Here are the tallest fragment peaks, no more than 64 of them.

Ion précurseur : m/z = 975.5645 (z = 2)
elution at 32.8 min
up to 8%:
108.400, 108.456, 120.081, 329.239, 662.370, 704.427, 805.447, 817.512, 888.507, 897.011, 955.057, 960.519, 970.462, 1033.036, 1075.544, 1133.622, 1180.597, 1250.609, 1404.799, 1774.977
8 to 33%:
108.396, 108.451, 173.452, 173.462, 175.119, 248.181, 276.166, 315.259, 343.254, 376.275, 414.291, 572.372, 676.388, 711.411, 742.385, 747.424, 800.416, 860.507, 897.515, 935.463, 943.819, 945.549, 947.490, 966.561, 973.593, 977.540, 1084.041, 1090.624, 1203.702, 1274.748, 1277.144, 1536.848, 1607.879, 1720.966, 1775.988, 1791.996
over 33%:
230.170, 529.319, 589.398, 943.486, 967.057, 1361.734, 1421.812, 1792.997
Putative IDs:
#1 [TMT6plex]-LADFALLC[Carbamidomethyl]LDGK[TMT6plex]R (99%)
Mods: a TMT 6/10/11-plex tag on the N-terminus, carbamidomethylation on C8 and a TMT 6/10/11-plex tag on K12
Chemical formula: C82[13C]8H150N20[15N]2O23S
Mass error: -1.5 ppm
Bond coverage: 11 of 12
From protein: Lactotransferrin (LTF, P02788)
Protein's organism: Homo sapiens
Neutral mass: 1949.114 Da
Interpreted peaks:
m/z 175.119: y1
m/z 589.398: y3
m/z 704.427: y4
m/z 817.512: y5
m/z 977.540: y6
m/z 1090.624: y7
m/z 1203.702: y8
m/z 1274.748: y9
m/z 1421.812: y10
m/z 711.411: y10²⁺
m/z 1536.848: y11
m/z 1607.879: y12
m/z 343.254: b1
m/z 414.291: b2
m/z 529.319: b3
m/z 676.388: b4
m/z 747.424: b5
m/z 860.507: b6
m/z 973.593: b7
m/z 1133.622: b8
m/z 1361.734: b10
m/z 888.507: b12²⁺
m/z 572.372: y3-NH3
m/z 960.519: y6-NH3
m/z 1404.799: y10-NH3
m/z 315.259: a1
m/z 966.561: parent-H2O²⁺
m/z 967.057: parent-NH3²⁺
m/z 120.081: F immonium
m/z 230.170: intact tag

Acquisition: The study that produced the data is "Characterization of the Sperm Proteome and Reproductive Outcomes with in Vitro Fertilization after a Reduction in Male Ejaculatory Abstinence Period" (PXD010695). The sample under study is from Homo sapiens. Sample conditions: material: sperm from semen; clinical group: normal. The digesting enzyme was trypsin. Instrument and fragmentation method: Orbitrap Fusion, HCD.